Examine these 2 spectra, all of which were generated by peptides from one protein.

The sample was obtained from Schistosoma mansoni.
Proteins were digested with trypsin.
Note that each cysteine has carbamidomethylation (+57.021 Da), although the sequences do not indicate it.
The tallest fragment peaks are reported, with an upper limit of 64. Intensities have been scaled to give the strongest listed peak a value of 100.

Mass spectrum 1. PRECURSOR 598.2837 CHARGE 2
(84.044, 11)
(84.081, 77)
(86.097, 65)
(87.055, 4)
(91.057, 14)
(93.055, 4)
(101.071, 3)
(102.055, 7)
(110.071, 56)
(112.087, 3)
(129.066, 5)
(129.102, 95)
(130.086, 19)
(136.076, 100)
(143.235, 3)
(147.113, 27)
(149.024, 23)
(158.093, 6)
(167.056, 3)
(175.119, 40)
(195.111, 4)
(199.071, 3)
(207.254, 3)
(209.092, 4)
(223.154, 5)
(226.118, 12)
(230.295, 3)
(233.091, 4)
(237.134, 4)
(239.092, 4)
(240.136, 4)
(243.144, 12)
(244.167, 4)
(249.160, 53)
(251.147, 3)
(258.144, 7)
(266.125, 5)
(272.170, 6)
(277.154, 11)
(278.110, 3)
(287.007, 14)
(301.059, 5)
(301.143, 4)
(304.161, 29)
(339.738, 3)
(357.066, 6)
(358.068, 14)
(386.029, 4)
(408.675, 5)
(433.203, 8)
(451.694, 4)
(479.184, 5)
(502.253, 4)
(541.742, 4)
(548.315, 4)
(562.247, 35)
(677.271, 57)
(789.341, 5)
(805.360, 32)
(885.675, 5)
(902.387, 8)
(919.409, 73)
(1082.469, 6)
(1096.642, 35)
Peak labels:
84.044,Imm-E-H2O
84.081,Imm-K-NH3
86.097,Imm-L/I
87.055,Imm-N
102.055,Imm-E
112.087,Imm-R-NH3
136.076,Imm-Y
158.093,y1-NH3
175.119,y1
243.144,internal-NK
249.160,a2
251.147,b4-H2O^2
277.154,b2
304.161,y2
433.203,y3
451.694,y7-NH3^2
541.742,y8^2
562.247,y4
677.271,y5
805.360,y6
902.387,y7-NH3
919.409,y7
1082.469,y8
Leading candidate: LYNKDEEER (99%)

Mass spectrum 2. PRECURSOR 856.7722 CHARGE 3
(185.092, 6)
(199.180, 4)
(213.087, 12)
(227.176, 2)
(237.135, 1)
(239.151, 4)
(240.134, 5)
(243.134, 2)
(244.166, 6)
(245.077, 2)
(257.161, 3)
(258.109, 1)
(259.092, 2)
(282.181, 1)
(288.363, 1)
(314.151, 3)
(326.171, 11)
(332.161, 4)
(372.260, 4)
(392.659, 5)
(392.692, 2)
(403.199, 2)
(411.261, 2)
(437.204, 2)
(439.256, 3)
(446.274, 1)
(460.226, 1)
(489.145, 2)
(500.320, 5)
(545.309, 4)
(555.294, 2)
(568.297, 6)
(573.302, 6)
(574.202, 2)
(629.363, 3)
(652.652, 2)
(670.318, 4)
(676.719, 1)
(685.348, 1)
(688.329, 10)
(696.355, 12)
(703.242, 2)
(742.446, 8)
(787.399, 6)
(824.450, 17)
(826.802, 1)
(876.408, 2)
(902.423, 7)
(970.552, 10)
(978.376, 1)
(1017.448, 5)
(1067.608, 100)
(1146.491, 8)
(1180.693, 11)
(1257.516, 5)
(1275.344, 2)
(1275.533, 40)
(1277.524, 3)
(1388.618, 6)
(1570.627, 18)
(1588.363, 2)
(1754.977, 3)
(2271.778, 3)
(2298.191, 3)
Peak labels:
185.092,b2
199.180,internal-II-CO
213.087,internal-PD
227.176,internal-II
243.134,internal-EI
244.166,y2
245.077,internal-DE
257.161,internal-QK
258.109,internal-EQ
259.092,internal-EE
314.151,b3-H2O
326.171,internal-IPD
332.161,b3
372.260,y3
403.199,b4
439.256,internal-IIPD
460.226,b5
489.145,internal-DDEE
500.320,y4
545.309,a6
555.294,b6-H2O
568.297,internal-PDILE
573.302,b6
629.363,y5
670.318,b7-H2O
688.329,b7
696.355,internal-PDILEQ
742.446,y6
787.399,b8
902.423,b9
970.552,y8
1017.448,b10
1067.608,y9
1146.491,b11
1180.693,y10
1257.516,b12-H2O
1275.533,b12
1388.618,b13
Leading candidate: PSFAGLDVDDEEIIPDILEQKPK (99%)

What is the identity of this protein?
Eukaryotic translation initiation factor 3 subunit B (A0A3Q0KGE3).

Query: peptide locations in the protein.
PSFAGLDVDDEEIIPDILEQKPK (2-24), LYNKDEEER (625-633).

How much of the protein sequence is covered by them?
Of the 671 residues in the protein, the peptides cover 32, or 5%.